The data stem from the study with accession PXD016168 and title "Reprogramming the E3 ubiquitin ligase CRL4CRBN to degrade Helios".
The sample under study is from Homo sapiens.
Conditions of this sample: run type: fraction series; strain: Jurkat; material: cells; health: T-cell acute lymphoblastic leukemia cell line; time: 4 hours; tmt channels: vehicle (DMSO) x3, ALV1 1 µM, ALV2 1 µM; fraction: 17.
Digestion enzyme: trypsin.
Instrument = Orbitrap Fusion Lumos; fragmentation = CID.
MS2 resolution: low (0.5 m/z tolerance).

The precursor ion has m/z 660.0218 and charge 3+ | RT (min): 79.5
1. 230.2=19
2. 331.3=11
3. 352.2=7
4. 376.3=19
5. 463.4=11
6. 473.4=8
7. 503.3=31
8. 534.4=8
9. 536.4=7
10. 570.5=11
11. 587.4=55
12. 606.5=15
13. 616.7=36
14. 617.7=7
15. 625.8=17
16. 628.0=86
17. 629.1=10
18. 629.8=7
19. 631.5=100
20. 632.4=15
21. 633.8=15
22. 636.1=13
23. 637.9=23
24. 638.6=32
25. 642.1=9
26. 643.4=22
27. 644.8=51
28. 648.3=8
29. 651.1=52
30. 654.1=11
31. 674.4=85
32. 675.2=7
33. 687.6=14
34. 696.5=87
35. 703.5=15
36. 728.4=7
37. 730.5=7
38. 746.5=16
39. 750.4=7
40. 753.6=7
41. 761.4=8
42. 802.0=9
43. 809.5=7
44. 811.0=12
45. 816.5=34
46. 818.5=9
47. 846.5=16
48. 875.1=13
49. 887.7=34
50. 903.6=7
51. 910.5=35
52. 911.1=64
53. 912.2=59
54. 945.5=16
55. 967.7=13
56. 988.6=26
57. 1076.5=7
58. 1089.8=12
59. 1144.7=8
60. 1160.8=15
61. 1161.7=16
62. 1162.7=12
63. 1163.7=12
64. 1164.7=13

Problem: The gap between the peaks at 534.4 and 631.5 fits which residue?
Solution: The spacing of 97.1 matches proline (P), whose residue mass is 97.1.

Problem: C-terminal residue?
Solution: The residue is lysine (K).

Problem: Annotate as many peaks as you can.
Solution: y1 (376.3) | y2 (463.4) | y3 (534.4) | y4 (631.5) | y5 (746.5) | y10^2 (696.5) | y11^3 (503.3) | b3 (587.4) | b5 (846.5) | b6 (945.5) | b6^2 (473.4) | b7 (1076.5) | b9^2 (674.4) | b12^2 (802.0) | y5-H2O (728.4) | y10-H2O^2 (687.6) | y12-H2O^2 (809.5) | y9^2 or b8^2 (616.7) | y12^2 or a5 (818.5) | precursor-H2O^3 (654.1) | y4+i (632.4)

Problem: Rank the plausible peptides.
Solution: (tmt)-LT(fo)DC(cam)VVMRDPASK(tmt) (0.90)

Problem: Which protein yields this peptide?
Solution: Heterogeneous nuclear ribonucleoproteins A2/B1 (HNRNPA2B1, P22626), residues 47 to 59.

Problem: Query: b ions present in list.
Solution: b3, b5, b6, b7, b9 and b12.

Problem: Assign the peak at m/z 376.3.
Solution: The peak at m/z 376.3 comes from y1, that is, the last residue (K), charge 1+.